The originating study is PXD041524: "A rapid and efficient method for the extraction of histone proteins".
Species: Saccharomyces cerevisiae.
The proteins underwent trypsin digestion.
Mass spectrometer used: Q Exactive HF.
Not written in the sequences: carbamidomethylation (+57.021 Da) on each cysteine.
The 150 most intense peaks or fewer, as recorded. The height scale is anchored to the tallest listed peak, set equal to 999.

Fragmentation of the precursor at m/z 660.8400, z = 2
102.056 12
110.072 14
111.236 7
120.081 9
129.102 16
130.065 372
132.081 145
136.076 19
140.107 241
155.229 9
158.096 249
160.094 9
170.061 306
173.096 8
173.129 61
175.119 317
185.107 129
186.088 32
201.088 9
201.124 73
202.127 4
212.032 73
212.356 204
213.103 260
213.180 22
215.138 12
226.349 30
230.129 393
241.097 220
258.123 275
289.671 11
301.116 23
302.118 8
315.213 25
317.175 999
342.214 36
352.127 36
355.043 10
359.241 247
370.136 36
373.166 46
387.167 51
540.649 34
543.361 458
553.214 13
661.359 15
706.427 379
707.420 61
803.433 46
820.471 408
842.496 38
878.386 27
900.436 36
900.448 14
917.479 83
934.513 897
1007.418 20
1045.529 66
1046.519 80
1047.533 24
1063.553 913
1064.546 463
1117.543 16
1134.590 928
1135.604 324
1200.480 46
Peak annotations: imm E at 102.06, imm Y at 136.08, y1 at 175.12, int AE at 201.09, a2 at 230.13, b2 at 258.12, y2-NH3 at 342.21, y2 at 359.24, b3 at 387.17, y3 at 543.36, y4 at 706.43, y5-NH3 at 803.43, y5 at 820.47, y6-NH3 at 917.48, y6 at 934.51, y7-H2O at 1045.53, y7-NH3 at 1046.52, y7 at 1063.55, y8 at 1134.59
Best hit: WAENNYK[Propionyl]K[Propionyl]R - 0.90
Mods: propionylation on K7 and propionylation on K8 | Elemental formula: C60H89N17O17 | Theoretical neutral mass: 1319.6622 Da | Cleavages seen: 8 of 8 | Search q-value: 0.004 | From protein: Small ribosomal subunit protein uS12A (RPS23A, P0CX29) | Location: 24-32 | Protein's organism: Saccharomyces cerevisiae